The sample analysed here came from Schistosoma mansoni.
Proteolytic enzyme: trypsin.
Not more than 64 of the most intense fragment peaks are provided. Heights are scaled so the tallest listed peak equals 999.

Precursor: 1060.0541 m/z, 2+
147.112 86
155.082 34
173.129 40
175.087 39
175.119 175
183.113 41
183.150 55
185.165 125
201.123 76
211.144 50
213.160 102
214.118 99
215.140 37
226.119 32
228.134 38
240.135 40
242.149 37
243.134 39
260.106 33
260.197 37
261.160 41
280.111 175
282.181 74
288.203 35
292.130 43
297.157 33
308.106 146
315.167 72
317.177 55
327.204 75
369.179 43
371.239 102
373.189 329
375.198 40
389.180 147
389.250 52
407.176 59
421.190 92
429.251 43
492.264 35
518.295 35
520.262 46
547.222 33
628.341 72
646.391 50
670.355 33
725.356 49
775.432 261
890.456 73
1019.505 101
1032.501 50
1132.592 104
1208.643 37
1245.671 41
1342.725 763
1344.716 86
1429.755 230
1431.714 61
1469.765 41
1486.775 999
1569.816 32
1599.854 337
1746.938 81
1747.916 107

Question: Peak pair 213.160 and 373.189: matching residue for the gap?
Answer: Observed 160.029, residue mass 160.031, matched to cysteine (C) with carbamidomethylation.

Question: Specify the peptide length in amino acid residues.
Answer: 18 residues long.

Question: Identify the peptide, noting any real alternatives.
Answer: IVC(cam)FIGSPILEDEKELTR - confident

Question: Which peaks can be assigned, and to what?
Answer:
175.119	y1
389.250	y3
518.295	y4
646.391	y5
775.432	y6
890.456	y7
1019.505	y8
1132.592	y9
1245.671	y10
1342.725	y11
1429.755	y12
1486.775	y13
1599.854	y14
1746.938	y15
213.160	b2
373.189	b3
520.262	b4
371.239	y3-H2O
1469.765	y13-NH3
185.165	a2
492.264	a4
183.150	PI-CO internal
211.144	PI internal
215.140	LT internal
243.134	LE internal
260.106	VC(cam) internal
261.160	FI internal
280.111	C(cam)F-CO internal
308.106	C(cam)F internal
407.176	VC(cam)F internal
421.190	C(cam)FI internal